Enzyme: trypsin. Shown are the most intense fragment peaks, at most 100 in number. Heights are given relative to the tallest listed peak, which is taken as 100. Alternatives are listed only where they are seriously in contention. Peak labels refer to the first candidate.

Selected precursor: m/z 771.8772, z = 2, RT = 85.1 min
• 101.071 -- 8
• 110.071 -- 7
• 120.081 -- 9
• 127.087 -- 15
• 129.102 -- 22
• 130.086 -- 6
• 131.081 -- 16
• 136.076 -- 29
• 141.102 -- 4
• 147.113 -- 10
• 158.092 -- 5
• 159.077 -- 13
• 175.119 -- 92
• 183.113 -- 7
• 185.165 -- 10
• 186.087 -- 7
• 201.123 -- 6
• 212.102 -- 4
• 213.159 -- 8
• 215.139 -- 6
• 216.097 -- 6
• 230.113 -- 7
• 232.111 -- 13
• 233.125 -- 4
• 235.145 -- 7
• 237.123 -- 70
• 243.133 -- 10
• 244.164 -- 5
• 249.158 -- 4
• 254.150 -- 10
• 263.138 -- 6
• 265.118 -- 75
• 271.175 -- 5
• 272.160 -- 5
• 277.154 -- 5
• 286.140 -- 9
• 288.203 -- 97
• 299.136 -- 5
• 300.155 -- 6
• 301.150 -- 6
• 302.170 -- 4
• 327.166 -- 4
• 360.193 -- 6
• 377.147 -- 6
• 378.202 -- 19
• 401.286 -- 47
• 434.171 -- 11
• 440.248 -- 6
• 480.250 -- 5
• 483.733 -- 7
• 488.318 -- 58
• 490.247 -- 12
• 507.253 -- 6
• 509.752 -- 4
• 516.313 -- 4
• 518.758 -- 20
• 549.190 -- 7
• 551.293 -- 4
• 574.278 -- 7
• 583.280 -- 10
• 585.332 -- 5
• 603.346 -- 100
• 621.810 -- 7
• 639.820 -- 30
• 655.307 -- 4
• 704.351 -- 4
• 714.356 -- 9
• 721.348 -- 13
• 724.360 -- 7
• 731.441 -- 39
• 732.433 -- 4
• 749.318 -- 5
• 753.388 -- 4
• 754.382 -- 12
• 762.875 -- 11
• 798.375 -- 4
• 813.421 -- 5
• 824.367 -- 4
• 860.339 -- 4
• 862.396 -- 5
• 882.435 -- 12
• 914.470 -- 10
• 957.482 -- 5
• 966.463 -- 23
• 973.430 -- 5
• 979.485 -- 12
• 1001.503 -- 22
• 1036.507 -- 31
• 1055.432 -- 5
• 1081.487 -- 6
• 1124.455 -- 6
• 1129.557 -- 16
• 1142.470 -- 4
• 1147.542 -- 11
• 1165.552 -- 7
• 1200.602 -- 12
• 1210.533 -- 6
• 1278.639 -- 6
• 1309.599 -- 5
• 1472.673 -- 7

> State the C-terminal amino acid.
R, arginine.

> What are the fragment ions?
- immonium Y, 136.076
- y1-NH3, 158.092
- y1, 175.119
- int(SL-H2O), 183.113
- int(SL), 201.123
- int(LE-CO), 215.139
- a2, 237.123
- int(LE), 243.133
- int(YL-CO), 249.158
- b2, 265.118
- y2-NH3, 271.175
- int(YL), 277.154
- y2, 288.203
- int(LEG), 300.155
- b3-H2O, 360.193
- int(PC[Trioxidation]K), 377.147
- b3, 378.202
- y3, 401.286
- int(GPC[Trioxidation]K), 434.171
- y4, 488.318
- y8++, 490.247
- y9-H2O++, 509.752
- y9++, 518.758
- y10-H2O++, 574.278
- y10++, 583.280
- y5-H2O, 585.332
- y5, 603.346
- y11++, 639.820
- y12++, 721.348
- y6, 731.441
- parent-H2O++, 762.875
- y7, 882.435
- y8, 979.485
- y9, 1036.507
- b9, 1055.432
- b10-H2O, 1124.455
- b10, 1142.470
- y10-H2O, 1147.542
- y10, 1165.552
- y11, 1278.639

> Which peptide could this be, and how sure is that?
#1 TYLEGPC[Trioxidation]KDSLLR	0.90

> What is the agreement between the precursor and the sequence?
The calculated value is m/z 771.8771, and the resulting error is +0.2 ppm.